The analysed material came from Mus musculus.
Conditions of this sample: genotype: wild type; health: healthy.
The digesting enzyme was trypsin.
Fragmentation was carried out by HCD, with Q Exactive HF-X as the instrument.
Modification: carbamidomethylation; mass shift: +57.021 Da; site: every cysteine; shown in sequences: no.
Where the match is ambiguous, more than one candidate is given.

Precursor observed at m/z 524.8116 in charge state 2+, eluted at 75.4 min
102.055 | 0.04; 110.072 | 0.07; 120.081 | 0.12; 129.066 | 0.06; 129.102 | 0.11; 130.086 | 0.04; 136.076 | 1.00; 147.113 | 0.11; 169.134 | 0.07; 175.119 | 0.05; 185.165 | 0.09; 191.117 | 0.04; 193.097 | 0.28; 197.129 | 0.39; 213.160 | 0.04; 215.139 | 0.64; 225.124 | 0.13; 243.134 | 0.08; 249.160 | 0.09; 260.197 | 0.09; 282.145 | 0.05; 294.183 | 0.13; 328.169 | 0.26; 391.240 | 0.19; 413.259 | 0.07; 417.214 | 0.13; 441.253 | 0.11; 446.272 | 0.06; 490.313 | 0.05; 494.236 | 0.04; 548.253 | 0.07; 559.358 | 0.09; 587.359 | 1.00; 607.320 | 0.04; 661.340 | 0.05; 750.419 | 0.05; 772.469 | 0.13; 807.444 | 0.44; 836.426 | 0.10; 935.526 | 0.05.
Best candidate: KIGYPVMIK (0.90)
Calculated monoisotopic mass: 1047.6151 Da
Precursor error: -6.1 ppm
Matched intensity: 62%
Cleavages seen: 6 of 8
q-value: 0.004
Protein: Methylcrotonoyl-CoA carboxylase subunit alpha, mitochondrial (Mccc1, Q99MR8)
Position in protein: 193-201
Protein's organism: Mus musculus
Cleavage: one end was not made by the enzyme
Order not shown by the fragments: K1-I2, P5-V6
Assignments:
mz,ion
129.102,y1-H2O
130.086,y1-NH3
136.076,imm Y
147.113,y1
169.134,int. PV-CO
197.129,int. PV
260.197,y2
294.183,y5^2
328.169,int. PVM
391.240,y3
417.214,int. GYPV
441.253,int. PVMI
587.359,y5
750.419,y6
807.444,y7